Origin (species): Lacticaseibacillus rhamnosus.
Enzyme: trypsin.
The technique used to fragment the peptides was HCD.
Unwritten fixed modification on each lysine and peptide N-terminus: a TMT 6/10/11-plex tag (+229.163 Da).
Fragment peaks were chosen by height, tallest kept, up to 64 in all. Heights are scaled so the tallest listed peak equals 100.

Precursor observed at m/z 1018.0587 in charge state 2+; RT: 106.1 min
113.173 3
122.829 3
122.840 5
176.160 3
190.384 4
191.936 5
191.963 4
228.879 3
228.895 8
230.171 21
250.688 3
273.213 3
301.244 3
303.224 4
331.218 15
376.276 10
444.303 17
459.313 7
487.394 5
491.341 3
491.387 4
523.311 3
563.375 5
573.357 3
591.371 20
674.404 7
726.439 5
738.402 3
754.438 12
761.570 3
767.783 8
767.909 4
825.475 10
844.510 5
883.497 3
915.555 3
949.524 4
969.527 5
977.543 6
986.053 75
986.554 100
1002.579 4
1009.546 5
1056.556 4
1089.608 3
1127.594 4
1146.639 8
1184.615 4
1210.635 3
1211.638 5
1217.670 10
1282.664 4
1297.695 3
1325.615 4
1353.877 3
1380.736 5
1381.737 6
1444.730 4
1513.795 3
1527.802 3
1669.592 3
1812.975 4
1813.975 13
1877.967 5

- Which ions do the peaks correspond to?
  376.28,y1 +K
523.31,y2 +M(ox)
738.40,y4 +TN
1210.64,y10
1444.73,y12 +YA
331.22,b1 +T
444.30,b2 +L
591.37,b3 +F
754.44,b4 +Y
825.48,b5 +A
969.53,b7 +GS
1056.56,b8 +S
1127.59,b9 +A
1184.62,b10 +G
1297.70,b11 +I
459.31,y2-CH4SO
674.40,y4-CH4SO
844.51,y6-CH4SO
1002.58,y8-CH4SO
1089.61,y9-CH4SO
1146.64,y10-CH4SO
1217.67,y11-CH4SO
1527.80,y13-CH4SO
573.36,b3-H2O
1380.74,b12-H2O
303.22,a1
563.38,a3
726.44,a4
986.05,precursor-CH4SO 2+
1009.55,precursor-NH3 2+
230.17,intact tag
986.55,precursor-CH4SO 2+ M+1
1211.64,y10 M+1
1381.74,b12-H2O M+1

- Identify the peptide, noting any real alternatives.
  TLFYAGSSAGITNM(ox)K (confidence 90%)